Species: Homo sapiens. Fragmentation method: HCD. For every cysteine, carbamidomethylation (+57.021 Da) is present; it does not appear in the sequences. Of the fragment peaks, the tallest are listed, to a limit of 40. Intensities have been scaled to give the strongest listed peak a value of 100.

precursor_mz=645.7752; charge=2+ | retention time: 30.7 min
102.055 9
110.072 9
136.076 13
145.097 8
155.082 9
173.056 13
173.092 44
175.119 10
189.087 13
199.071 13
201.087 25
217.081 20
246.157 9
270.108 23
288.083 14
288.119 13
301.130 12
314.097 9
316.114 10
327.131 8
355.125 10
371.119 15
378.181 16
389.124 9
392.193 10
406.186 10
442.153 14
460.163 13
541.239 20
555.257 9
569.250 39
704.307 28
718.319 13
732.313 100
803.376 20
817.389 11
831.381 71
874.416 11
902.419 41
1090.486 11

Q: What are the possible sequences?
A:
* (+43.01)-EDTAVYYCAR [99%]

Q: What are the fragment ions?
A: {"imm. E": 102.055, "imm. Y": 136.076, "int TA-CO": 145.097, "int TA-H2O": 155.082, "b1": 173.056, "int TA": 173.092, "y1": 175.119, "int DT-CO": 189.087, "int DT-H2O": 199.071, "int DT": 217.081, "y2": 246.157, "int DTA-H2O": 270.108, "b2": 288.083, "int DTA": 288.119, "int YY": 327.131, "b3-H2O": 371.119, "y3": 406.186, "b4-H2O": 442.153, "b4": 460.163, "y4": 569.250, "y5": 732.313, "y6": 831.381, "y7": 902.419}

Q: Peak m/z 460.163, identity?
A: It is b4 at m/z 460.163: the first 4 residues (EDTA), charge 1+.

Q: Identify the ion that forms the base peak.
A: The ion at m/z 732.313 is y5, corresponding to the last 5 residues (YYCAR), charge 1+.

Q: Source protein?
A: Immunoglobulin heavy variable 6-1 (IGHV6-1, A0A0B4J1U7), residues 112 to 121; the same sequence is also encoded elsewhere (other genes: 18).